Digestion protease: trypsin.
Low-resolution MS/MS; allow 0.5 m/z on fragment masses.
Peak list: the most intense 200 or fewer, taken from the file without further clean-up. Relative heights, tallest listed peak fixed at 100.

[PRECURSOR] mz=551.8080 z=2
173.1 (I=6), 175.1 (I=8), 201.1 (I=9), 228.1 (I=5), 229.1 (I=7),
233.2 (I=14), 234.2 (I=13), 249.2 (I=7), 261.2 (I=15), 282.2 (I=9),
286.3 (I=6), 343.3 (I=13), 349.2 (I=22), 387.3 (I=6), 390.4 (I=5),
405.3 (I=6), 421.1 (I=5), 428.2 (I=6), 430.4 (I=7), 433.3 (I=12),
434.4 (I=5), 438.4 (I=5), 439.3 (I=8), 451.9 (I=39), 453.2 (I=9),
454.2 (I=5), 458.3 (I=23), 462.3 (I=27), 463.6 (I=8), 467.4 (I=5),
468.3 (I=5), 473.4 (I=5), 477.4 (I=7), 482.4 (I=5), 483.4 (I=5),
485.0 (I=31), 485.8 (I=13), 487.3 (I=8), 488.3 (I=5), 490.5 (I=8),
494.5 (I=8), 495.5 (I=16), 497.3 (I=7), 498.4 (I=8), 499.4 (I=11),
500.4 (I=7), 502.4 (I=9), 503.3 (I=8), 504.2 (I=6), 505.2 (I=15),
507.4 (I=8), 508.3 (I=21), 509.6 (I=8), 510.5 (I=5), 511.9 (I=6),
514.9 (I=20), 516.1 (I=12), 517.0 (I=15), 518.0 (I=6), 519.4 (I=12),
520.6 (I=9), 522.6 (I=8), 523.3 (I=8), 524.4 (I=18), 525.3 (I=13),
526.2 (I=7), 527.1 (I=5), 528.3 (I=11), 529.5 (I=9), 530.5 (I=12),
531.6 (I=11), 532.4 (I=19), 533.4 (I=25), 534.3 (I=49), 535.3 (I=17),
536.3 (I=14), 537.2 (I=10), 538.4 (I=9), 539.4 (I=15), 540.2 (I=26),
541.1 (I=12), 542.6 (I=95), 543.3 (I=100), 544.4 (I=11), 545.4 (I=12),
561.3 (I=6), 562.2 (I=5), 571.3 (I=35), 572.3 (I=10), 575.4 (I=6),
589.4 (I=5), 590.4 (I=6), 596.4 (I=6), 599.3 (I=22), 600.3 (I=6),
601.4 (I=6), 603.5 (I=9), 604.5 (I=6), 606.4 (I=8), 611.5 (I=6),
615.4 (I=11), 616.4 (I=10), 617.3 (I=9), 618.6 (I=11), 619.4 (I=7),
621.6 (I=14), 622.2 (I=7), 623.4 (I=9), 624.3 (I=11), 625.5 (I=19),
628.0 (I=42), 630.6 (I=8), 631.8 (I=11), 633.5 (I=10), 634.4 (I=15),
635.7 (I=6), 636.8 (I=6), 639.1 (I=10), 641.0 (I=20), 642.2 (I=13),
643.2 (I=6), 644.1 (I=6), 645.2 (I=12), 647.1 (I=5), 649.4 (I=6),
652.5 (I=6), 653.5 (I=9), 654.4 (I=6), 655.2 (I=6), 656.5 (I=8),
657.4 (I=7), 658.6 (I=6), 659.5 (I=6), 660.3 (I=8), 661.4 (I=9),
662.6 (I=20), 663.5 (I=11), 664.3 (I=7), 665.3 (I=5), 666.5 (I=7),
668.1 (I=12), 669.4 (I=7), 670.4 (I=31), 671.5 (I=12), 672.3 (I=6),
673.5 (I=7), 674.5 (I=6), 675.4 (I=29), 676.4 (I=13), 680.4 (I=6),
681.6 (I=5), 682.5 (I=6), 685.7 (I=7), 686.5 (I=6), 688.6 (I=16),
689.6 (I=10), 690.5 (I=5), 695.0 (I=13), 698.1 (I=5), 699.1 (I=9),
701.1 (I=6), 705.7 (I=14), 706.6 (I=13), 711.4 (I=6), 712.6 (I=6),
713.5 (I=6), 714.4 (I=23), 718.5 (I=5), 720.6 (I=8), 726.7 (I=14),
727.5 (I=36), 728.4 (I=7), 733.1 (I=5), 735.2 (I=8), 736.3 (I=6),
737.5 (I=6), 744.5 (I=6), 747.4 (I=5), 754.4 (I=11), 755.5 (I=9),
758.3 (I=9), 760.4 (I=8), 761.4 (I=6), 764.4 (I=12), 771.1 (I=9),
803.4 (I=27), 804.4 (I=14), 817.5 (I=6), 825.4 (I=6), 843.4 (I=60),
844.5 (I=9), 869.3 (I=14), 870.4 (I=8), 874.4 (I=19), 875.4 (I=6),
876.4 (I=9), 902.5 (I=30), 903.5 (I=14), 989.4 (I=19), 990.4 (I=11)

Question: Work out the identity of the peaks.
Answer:
| m/z | ion |
|---|---|
| 173.1 | a2 |
| 201.1 | b2 |
| 234.2 | y2 |
| 282.2 | b3-H2O |
| 349.2 | y3 |
| 428.2 | b4 |
| 451.9 | y8^2 |
| 462.3 | y4 |
| 542.6 | precursor-H2O^2 |
| 624.3 | b6-NH3 |
| 675.4 | y6 |
| 676.4 | y6 isotope |
| 754.4 | b7 |
| 803.4 | y7 |
| 804.4 | y7 isotope |
| 902.5 | y8 |
| 903.5 | y8 isotope |

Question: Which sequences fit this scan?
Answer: ISVQNVIDSK (prob. 0.99)

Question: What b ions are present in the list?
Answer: b2, b4 and b7.

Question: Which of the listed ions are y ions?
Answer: y2, y3, y4, y6, y7 and y8.

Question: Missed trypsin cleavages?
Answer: There are none.

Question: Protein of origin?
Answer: Methylcrotonoyl-CoA carboxylase subunit alpha, mitochondrial (CGI_10023847, K1RSA6), residues 459 to 468 (shared; other genes: 4).